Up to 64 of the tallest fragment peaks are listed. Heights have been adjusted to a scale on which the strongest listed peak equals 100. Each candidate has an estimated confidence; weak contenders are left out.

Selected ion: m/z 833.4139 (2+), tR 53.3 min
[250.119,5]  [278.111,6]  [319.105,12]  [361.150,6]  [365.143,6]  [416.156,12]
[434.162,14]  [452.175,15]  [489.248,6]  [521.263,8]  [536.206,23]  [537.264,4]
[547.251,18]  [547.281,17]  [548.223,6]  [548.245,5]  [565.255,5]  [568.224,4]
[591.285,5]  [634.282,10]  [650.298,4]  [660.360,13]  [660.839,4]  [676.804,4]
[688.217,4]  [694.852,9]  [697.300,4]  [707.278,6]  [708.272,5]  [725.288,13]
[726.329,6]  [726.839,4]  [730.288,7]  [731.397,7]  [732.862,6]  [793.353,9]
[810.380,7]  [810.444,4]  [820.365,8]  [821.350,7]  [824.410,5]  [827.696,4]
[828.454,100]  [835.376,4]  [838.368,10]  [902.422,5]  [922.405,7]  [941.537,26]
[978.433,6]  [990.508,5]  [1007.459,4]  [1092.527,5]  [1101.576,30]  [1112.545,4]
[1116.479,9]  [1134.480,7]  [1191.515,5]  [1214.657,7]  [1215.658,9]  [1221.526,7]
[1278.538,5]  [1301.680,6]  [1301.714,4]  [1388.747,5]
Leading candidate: NYSSIC(+57.02)LPAIGTGNAK, very high, 99%
Modifications: carbamidomethylation on C6
Elemental formula: C71H116N20O24S
Theoretical neutral mass: 1664.8192 Da
Precursor mass error: -3.6 ppm
Intensity explained: 63%
Precursor neutral mass: 1664.813 Da
Order taken from the database: N1-Y2, G11-K16
What each peak is: 250.119 [a2], 278.111 [b2], 361.150 [SIC(+57.02) internal], 365.143 [b3], 434.162 [b4-18], 452.175 [b4], 537.264 [a5], 547.251 [b5-18], 547.281 [y6], 548.245 [b5-17], 565.255 [b5], 660.360 [y7], 694.852 [y14^2+], 707.278 [b6-18], 708.272 [b6-17], 725.288 [b6], 731.397 [y8], 810.380 [a7], 810.444 [y9-18], 820.365 [b7-18], 821.350 [b7-17], 824.410 [precursor-18^2+], 828.454 [y9], 838.368 [b7], 941.537 [y10], 1101.576 [y11], 1214.657 [y12], 1215.658 [y12 isotope], 1301.680 [y13]

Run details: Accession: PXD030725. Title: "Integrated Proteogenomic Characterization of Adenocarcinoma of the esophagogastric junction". The biological material was derived from Homo sapiens. Experimental condition: material: esophagogastric junction tissue. The proteins had been digested by trypsin. Spectrometer: autoflex.